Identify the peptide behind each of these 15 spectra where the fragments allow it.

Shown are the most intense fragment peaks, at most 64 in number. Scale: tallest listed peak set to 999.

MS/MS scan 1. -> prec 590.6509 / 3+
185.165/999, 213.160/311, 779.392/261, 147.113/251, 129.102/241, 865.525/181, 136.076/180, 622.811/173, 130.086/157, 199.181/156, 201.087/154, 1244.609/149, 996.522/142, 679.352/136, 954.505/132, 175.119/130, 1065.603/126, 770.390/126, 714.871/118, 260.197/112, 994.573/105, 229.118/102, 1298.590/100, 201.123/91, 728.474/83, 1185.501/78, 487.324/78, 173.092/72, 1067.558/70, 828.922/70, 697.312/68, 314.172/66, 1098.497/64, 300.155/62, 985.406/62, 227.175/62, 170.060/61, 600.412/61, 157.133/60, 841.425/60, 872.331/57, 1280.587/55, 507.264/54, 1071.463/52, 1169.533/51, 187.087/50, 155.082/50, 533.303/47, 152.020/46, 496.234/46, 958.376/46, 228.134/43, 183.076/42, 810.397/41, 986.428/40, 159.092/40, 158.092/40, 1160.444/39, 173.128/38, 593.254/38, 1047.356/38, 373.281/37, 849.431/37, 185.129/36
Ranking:
1. LVEALC[Trioxidation]AAGHRAELLR (prob. 35%)
2. anything else (prob. 65%)
What each peak is: 175.119: y1, 1244.609: y11, 622.811: y11++, 679.352: y12++, 714.871: y13++, 779.392: y14++, 828.922: y15++, 213.160: b2, 158.092: y1-NH3, 770.390: y14-H2O++, 185.165: a2, 300.155: VEA internal, 314.172: EAL internal

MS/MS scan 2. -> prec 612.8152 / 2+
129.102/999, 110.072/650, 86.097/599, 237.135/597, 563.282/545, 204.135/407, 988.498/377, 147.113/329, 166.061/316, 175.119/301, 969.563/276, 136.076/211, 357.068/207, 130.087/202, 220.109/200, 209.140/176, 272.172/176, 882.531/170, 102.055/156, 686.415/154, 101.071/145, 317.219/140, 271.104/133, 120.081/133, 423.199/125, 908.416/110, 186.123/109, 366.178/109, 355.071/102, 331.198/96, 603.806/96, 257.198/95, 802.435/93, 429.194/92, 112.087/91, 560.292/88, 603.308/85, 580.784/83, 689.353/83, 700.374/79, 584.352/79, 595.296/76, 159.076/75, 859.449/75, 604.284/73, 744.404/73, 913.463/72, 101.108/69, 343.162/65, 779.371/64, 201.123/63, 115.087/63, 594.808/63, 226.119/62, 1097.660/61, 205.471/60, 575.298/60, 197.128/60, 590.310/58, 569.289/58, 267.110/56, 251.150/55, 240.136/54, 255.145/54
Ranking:
1. VHE[Carbamidomethyl]LNEEIGK (prob. 75%)
2. anything else (prob. 25%)
What each peak is: 147.113: y1, 204.135: y2, 317.219: y3, 575.298: y5, 689.353: y6, 802.435: y7, 988.498: y8, 563.282: y9++, 237.135: b2, 423.199: b3, 779.371: b6, 908.416: b7, 129.102: y1-H2O, 130.087: y1-NH3, 186.123: y2-H2O, 209.140: a2, 603.806: p-H2O++, 86.097: L/I immonium, 101.108: K immonium, 102.055: E immonium, 110.072: H immonium

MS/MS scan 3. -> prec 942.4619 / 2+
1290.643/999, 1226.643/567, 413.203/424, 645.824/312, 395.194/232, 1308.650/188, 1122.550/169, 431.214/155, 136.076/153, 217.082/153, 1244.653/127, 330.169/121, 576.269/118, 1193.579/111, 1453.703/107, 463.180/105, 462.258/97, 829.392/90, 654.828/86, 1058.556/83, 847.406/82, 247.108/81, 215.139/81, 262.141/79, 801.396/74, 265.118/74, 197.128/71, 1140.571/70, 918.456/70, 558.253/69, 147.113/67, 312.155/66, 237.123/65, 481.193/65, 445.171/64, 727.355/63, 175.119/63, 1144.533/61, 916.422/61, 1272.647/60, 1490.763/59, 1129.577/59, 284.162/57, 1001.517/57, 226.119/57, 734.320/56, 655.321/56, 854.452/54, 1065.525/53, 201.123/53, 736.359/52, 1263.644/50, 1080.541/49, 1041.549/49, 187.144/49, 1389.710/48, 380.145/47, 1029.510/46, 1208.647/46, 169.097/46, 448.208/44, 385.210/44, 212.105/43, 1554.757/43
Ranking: no confident match

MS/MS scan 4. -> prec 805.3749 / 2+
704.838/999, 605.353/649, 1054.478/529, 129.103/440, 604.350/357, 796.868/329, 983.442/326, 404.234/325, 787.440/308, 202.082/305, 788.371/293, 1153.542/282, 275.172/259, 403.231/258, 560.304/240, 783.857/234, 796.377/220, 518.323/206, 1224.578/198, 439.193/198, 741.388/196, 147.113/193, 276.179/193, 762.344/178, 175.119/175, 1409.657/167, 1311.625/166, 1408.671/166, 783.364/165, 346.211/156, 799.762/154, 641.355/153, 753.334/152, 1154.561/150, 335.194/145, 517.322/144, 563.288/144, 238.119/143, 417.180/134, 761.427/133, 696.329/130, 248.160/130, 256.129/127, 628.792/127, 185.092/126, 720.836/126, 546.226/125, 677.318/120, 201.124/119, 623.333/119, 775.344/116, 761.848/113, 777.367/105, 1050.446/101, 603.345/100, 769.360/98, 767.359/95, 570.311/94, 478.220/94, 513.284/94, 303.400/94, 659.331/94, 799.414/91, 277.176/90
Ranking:
1. SNPSAVAGNETPGASTK, carrying a sodium ion in place of a proton (+21.982 Da) at an undetermined site (prob. 90%)
Source protein: Tight junction protein 2 (TJP2, Q9UDY2)
What each peak is: 147.113: y1, 248.160: y2, 335.194: y3, 560.304: y6, 983.442: y10, 1054.478: y11, 1153.542: y12, 1224.578: y13, 1311.625: y14, 1408.671: y15, 704.838: y15++, 202.082: b2, 1050.446: b11, 129.103: y1-H2O, 696.329: y15-NH3++, 439.193: b5-H2O, 796.377: p-H2O++, 796.868: p-NH3++, 238.119: PSA-H2O internal, 256.129: PSA internal

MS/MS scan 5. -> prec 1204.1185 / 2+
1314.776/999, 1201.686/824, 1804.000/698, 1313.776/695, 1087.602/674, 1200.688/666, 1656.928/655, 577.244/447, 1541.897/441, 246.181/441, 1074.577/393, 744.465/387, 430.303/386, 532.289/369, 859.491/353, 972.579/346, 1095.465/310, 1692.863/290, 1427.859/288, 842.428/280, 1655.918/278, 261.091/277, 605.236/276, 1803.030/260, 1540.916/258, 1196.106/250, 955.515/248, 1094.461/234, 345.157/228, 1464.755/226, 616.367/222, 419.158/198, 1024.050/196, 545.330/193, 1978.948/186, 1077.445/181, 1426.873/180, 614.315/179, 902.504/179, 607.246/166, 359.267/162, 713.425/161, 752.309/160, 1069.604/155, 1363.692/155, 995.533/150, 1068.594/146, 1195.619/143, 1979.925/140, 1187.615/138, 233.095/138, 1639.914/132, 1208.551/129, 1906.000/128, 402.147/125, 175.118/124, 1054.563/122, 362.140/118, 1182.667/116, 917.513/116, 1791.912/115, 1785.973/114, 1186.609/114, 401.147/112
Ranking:
1. METGWFDNLLLDIDKADAIVK (prob. 99%)
Mods: none | Monoisotopic mass: 2406.2141 Da | Precursor error: +3.5 ppm | Source protein: Serrate RNA effector molecule homolog (SRRT, Q9BXP5)
What each peak is: 246.181: y2, 359.267: y3, 430.303: y4, 545.330: y5, 616.367: y6, 744.465: y7, 859.491: y8, 972.579: y9, 1087.602: y10, 1200.688: y11, 1313.776: y12, 1426.873: y13, 1540.916: y14, 1655.918: y15, 261.091: b2, 362.140: b3, 419.158: b4, 605.236: b5, 752.309: b6, 1094.461: b9, 1069.604: y10-H2O, 1182.667: y11-H2O, 1785.973: y16-NH3, 401.147: b4-H2O, 1077.445: b9-NH3, 233.095: a2, 577.244: a5, 1195.619: p-NH3++, 345.157: TGW internal, 1095.465: b9 isotope, 1201.686: y11 isotope, 1314.776: y12 isotope

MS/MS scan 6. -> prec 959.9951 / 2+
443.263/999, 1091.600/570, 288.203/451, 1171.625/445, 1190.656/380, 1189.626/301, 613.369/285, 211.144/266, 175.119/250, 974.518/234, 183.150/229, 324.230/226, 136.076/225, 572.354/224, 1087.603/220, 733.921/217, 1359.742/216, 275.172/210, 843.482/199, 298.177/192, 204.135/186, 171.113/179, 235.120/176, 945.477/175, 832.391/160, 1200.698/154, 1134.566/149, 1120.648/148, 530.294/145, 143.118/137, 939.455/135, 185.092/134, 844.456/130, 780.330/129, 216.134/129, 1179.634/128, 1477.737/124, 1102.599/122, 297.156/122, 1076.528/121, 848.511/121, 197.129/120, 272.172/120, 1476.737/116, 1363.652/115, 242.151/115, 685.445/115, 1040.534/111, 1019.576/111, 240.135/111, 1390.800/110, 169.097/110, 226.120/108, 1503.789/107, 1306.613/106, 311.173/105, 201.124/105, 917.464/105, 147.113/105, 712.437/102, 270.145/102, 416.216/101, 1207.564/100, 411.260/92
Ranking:
1. SKAEC[Propionamide]EILMMVGLPAAGK (prob. 75%)
2. anything else (prob. 25%)
What each peak is: 147.113: y1, 204.135: y2, 275.172: y3, 443.263: y5, 613.369: y7, 712.437: y8, 843.482: y9, 974.518: y10, 1087.603: y11, 1200.698: y12, 1503.789: y14, 216.134: b2, 416.216: b4, 832.391: b7, 945.477: b8, 1076.528: b9, 1207.564: b10, 1306.613: b11, 1363.652: b12, 1476.737: b13, 270.145: b3-NH3, 240.135: PAA internal, 297.156: PAAG internal, 1477.737: b13 isotope

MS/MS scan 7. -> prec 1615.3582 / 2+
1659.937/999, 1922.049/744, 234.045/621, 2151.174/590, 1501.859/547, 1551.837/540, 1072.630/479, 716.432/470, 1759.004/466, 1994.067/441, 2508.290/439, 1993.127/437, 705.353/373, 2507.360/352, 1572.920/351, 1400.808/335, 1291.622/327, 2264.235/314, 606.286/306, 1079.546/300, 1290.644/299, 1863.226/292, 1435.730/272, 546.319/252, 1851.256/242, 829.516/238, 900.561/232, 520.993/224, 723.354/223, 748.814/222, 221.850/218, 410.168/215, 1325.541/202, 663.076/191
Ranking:
1. SGD[Dehydrated]APLTVNELGTAYVSATTGAVATALGLNALTK (prob. 20%)
2. SGDAPLT[Dehydrated]VNELGTAYVSATTGAVATALGLNALTK (prob. 10%)
3. S[Dehydrated]GDAPLTVNELGTAYVSATTGAVATALGLNALTK (prob. 10%)
4. anything else (prob. 60%)
The peaks do not settle the modification site.
What each peak is (first sequence): 546.319: y5, 716.432: y7, 829.516: y8, 900.561: y9, 1072.630: y11, 1400.808: y15, 1501.859: y16, 1572.920: y17, 1659.937: y18, 1759.004: y19, 1922.049: y20, 1993.127: y21, 2151.174: y23, 2264.235: y24, 2507.360: y26, 410.168: b5, 723.354: b8, 1079.546: b11, 606.286: b7-H2O, 705.353: b8-H2O, 1290.644: b14-H2O, 1291.622: b14-NH3

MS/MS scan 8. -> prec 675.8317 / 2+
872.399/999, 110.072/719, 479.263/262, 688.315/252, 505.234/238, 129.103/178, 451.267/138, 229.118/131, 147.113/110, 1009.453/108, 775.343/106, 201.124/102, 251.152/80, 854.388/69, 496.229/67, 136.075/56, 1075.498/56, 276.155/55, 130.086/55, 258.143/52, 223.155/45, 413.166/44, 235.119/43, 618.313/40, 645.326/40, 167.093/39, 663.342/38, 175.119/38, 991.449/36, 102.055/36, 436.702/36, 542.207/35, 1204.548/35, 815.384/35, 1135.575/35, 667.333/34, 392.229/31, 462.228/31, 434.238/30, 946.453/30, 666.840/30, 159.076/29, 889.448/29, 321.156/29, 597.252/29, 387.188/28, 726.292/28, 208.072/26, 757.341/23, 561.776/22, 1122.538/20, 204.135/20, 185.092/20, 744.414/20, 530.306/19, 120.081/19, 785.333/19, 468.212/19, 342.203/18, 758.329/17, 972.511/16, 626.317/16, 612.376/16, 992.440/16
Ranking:
1. DLLHPSPE[Carbamidomethyl]EEK (prob. 55%)
2. DLLHPSPEE[Carbamidomethyl]EK (prob. 15%)
3. anything else (prob. 30%)
The peaks do not settle the modification site.
What each peak is (first sequence): 147.113: y1, 276.155: y2, 688.315: y5, 775.343: y6, 872.399: y7, 436.702: y7++, 1009.453: y8, 505.234: y8++, 1122.538: y9, 561.776: y9++, 618.313: y10++, 229.118: b2, 342.203: b3, 479.263: b4, 663.342: b6, 946.453: b8, 1075.498: b9, 1204.548: b10, 129.103: y1-H2O, 130.086: y1-NH3, 258.143: y2-H2O, 387.188: y3-H2O, 757.341: y6-H2O, 758.329: y6-NH3, 854.388: y7-H2O, 991.449: y8-H2O, 992.440: y8-NH3, 496.229: y8-H2O++, 645.326: b6-H2O, 201.124: a2, 451.267: a4, 185.092: PS internal, 223.155: LH-CO internal, 235.119: HP internal, 251.152: LH internal, 413.166: PE[Carbamidomethyl]E internal, 468.212: PSPE[Carbamidomethyl] internal, 542.207: PE[Carbamidomethyl]EE internal, 597.252: PSPE[Carbamidomethyl]E internal, 726.292: PSPE[Carbamidomethyl]EE internal, 102.055: E immonium, 110.072: H immonium

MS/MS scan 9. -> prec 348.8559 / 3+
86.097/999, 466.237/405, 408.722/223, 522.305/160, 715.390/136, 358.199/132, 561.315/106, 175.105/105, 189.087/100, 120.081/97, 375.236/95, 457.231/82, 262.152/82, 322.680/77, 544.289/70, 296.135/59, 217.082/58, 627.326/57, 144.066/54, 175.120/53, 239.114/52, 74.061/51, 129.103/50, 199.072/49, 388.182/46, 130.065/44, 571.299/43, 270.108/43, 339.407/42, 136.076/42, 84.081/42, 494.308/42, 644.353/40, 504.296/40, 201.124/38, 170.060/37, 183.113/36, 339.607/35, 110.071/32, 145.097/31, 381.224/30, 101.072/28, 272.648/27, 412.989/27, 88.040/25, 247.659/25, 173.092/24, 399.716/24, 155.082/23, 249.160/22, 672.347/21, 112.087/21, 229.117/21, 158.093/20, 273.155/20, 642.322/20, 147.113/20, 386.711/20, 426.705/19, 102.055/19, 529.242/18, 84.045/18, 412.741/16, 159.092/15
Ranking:
1. TVEAC[Propionamide]PVVR (prob. 35%)
2. anything else (prob. 65%)
What each peak is: 175.120: y1, 644.353: y5, 322.680: y5++, 715.390: y6, 358.199: y6++, 201.124: b2, 158.093: y1-NH3, 627.326: y5-NH3, 183.113: b2-H2O, 74.061: a1, 84.045: E-H2O immonium, 102.055: E immonium, 112.087: R-NH3 immonium

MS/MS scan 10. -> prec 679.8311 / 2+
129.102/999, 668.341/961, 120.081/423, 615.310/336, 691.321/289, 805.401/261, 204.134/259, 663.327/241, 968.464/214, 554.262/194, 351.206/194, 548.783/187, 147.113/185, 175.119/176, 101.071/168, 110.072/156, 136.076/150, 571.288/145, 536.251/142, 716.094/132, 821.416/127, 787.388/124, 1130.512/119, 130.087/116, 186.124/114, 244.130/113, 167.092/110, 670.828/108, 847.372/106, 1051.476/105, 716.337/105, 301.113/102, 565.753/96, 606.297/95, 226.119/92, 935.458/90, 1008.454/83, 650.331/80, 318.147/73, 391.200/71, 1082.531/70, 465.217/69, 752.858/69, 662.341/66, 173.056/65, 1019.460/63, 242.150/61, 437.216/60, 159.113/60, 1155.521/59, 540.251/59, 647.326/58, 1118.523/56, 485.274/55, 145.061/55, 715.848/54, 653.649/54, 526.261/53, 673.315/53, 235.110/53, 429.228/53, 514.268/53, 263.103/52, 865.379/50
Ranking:
1. FDKYHPGYFGK (prob. 99%)
Mods: none | Monoisotopic mass: 1357.6455 Da | Precursor error: +1.6 ppm | Source protein: Large ribosomal subunit protein uL15 (RPL27A, P46776)
What each peak is: 147.113: y1, 204.134: y2, 351.206: y3, 514.268: y4, 571.288: y5, 668.341: y6, 805.401: y7, 968.464: y8, 548.783: y9++, 606.297: y10++, 263.103: b2, 391.200: b3, 554.262: b4, 691.321: b5, 1008.454: b8, 1155.521: b9, 129.102: y1-H2O, 130.087: y1-NH3, 186.124: y2-H2O, 536.251: b4-H2O, 673.315: b5-H2O, 235.110: a2, 663.327: a5, 670.828: p-H2O++, 244.130: DK internal, 318.147: PGY internal, 429.228: KYH internal, 465.217: PGYF internal, 110.072: H immonium, 120.081: F immonium, 136.076: Y immonium

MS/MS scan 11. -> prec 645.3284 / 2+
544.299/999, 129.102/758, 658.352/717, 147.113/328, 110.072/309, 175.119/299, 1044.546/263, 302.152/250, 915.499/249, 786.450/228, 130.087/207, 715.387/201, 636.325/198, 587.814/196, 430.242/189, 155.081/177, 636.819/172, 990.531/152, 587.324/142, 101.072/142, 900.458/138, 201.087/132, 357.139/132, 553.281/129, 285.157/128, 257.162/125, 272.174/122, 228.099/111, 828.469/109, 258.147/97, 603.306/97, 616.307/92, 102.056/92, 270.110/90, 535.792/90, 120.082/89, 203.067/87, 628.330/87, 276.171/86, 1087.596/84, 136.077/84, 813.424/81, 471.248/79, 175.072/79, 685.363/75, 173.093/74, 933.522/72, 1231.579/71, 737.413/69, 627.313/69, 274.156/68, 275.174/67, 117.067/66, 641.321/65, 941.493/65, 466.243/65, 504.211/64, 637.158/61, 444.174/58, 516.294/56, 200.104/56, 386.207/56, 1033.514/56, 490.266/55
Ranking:
1. DSPGFKPASQQK (prob. 99%)
Mods: none | Monoisotopic mass: 1288.6412 Da | Precursor error: +0.8 ppm | Source protein: Tight junction protein 1 (TJP1, Q07157)
What each peak is: 147.113: y1, 275.174: y2, 490.266: y4, 658.352: y6, 786.450: y7, 933.522: y8, 990.531: y9, 1087.596: y10, 544.299: y10++, 587.814: y11++, 203.067: b2, 357.139: b4, 504.211: b5, 129.102: y1-H2O, 130.087: y1-NH3, 257.162: y2-H2O, 258.147: y2-NH3, 386.207: y3-NH3, 641.321: y6-NH3, 915.499: y8-H2O, 535.792: y10-NH3++, 175.072: a2, 636.325: p-H2O++, 636.819: p-NH3++, 155.081: PG internal, 276.171: FK internal, 302.152: PGF internal, 101.072: Q immonium, 120.082: F immonium

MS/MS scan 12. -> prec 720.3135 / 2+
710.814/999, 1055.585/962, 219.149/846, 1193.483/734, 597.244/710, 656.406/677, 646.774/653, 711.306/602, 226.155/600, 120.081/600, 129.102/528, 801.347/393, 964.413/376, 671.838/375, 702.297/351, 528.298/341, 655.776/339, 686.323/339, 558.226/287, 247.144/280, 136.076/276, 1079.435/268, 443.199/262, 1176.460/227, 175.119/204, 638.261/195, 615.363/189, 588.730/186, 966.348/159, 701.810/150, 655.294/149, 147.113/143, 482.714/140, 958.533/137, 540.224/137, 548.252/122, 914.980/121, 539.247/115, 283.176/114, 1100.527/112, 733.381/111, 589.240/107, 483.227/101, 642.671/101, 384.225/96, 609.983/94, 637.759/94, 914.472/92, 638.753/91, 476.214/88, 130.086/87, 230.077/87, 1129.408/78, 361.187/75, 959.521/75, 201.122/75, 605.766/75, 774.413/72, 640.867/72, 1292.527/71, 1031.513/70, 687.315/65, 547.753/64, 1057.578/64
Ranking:
1. FVNDYDKDND[Dehydrated]GR (prob. 80%)
2. anything else (prob. 20%)
What each peak is: 175.119: y1, 443.199: y4, 558.226: y5, 686.323: y6, 801.347: y7, 964.413: y8, 482.714: y8++, 1079.435: y9, 540.224: y9++, 1193.483: y10, 597.244: y10++, 646.774: y11++, 247.144: b2, 361.187: b3, 476.214: b4, 1176.460: y10-NH3, 588.730: y10-NH3++, 638.261: y11-NH3++, 219.149: a2, 711.306: p-H2O++, 230.077: ND internal, 120.081: F immonium, 136.076: Y immonium

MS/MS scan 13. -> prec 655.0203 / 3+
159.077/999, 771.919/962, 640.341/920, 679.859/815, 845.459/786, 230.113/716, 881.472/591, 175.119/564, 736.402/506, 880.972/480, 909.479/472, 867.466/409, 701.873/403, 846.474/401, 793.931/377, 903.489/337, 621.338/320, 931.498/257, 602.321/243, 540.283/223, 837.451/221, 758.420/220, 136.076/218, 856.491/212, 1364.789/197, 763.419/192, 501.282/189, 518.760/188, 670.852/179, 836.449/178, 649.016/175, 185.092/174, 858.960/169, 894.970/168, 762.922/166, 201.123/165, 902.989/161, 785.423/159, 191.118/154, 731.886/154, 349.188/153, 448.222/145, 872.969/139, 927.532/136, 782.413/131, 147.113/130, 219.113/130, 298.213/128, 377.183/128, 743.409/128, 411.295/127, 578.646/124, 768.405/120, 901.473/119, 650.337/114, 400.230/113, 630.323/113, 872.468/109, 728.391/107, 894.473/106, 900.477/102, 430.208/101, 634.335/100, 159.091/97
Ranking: no reliable match

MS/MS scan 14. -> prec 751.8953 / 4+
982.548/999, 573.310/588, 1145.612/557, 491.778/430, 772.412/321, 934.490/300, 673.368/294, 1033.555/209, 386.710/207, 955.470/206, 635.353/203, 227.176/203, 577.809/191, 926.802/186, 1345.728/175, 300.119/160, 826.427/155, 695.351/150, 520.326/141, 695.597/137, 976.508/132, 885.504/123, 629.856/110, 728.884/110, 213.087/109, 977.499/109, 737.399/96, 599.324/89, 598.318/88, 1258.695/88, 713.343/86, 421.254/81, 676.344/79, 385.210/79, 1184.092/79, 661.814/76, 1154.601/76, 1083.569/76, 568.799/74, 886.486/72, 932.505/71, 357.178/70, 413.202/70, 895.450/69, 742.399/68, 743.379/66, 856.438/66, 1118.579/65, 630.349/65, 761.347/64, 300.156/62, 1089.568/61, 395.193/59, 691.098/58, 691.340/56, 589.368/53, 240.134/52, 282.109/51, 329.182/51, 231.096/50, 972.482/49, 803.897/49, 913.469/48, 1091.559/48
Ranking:
1. LIPDSIGKDIEKAC[Trioxidation]QSIYPLHDVFVR (prob. 25%)
2. anything else (prob. 75%)
What each peak is: 421.254: y3, 520.326: y4, 635.353: y5, 772.412: y6, 386.710: y6++, 885.504: y7, 982.548: y8, 491.778: y8++, 1145.612: y9, 573.310: y9++, 1258.695: y10, 629.856: y10++, 1345.728: y11, 673.368: y11++, 737.399: y12++, 926.802: y24+++, 695.351: y24++++, 227.176: b2, 728.884: y12-NH3++, 803.897: y13-H2O++, 213.087: PD internal, 282.109: PDS-H2O internal, 300.119: PDS internal, 329.182: EKA internal, 413.202: IPDS internal, 598.318: PDSIGK internal, 695.597: y24++++ isotope

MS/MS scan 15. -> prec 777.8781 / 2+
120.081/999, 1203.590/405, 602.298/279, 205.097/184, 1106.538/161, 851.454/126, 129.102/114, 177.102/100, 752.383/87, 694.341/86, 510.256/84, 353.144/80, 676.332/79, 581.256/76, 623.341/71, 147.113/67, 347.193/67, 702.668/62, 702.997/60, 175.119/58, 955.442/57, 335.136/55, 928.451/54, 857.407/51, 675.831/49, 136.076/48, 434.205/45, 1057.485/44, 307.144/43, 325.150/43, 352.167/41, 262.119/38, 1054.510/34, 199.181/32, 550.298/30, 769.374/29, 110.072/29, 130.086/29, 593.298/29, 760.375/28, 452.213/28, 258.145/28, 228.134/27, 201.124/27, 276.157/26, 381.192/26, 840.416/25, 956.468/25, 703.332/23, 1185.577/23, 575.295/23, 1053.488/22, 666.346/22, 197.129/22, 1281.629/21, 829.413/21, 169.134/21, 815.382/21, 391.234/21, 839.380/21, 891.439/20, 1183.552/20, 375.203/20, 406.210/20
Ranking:
1. FGFPE[Dehydrated]GSVELYAEK (prob. 45%)
2. FGFPEGS[Dehydrated]VELYAEK (prob. 45%)
The peaks do not settle the modification site.
Source protein: Small ribosomal subunit protein uS3 (RPS3, P23396)
What each peak is (first sequence): 147.113: y1, 276.157: y2, 347.193: y3, 510.256: y4, 623.341: y5, 752.383: y6, 851.454: y7, 1106.538: y10, 1203.590: y11, 602.298: y11++, 675.831: y12++, 205.097: b2, 352.167: b3, 129.102: y1-H2O, 130.086: y1-NH3, 258.145: y2-H2O, 1185.577: y11-H2O, 593.298: y11-H2O++, 177.102: a2, 353.144: PE[Dehydrated]GS internal, 452.213: PE[Dehydrated]GSV internal, 581.256: PE[Dehydrated]GSVE internal, 120.081: F immonium, 136.076: Y immonium, 676.332: y12++ isotope

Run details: This sample is of Homo sapiens origin. Sample details: material: cells; extract: anti-Flag immunoprecipitation. The proteins had been digested by trypsin. Spectra were acquired by HCD fragmentation; the instrument was Q Exactive HF.